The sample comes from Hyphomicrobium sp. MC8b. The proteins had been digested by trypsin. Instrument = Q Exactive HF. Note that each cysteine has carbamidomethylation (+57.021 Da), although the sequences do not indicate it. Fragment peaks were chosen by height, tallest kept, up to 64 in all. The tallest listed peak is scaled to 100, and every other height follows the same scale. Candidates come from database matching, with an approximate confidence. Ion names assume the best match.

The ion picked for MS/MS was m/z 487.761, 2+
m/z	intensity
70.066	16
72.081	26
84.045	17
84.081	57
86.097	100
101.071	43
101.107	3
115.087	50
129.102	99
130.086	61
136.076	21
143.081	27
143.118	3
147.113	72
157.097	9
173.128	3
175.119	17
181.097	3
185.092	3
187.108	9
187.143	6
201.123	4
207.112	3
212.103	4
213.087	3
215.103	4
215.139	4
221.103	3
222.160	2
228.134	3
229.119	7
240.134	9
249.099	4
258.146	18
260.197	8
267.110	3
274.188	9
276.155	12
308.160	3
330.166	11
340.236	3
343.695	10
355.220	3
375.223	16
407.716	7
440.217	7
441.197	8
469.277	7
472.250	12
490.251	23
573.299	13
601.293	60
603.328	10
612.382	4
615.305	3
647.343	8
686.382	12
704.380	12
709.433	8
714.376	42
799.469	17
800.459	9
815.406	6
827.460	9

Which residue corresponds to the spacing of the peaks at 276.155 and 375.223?
A difference of 99.068 is observed; it matches valine (V), residue mass 99.068.

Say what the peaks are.
147.11 y1 +K
276.16 y2 +E
375.22 y3 +V
490.25 y4 +D
704.38 y6 +TI
143.08 b2 +AA
129.10 y1-H2O
130.09 y1-NH3
258.15 y2-H2O
815.41 y7-NH3
407.72 y7-H2O(2+)
115.09 a2
187.11 internal DV-CO
187.14 internal TI-CO
201.12 internal ID-CO
215.10 internal DV
215.14 internal TI
229.12 internal ID
330.17 internal TID
72.08 immonium V
84.05 immonium E-H2O
84.08 immonium K-NH3
86.10 immonium L/I
101.07 immonium Q
101.11 immonium K

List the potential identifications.
AAQTIDVEK (99%)

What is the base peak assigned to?
At m/z 86.097 the ion is immonium L/I, which denotes the immonium ion of leucine or isoleucine.

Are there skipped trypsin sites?
No missed sites.

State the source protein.
Signal recognition particle protein (ffh, A0A1I7NSS1, Hyphomicrobium facile), residues 307 to 315 (not unique: other genes encoding it, 1).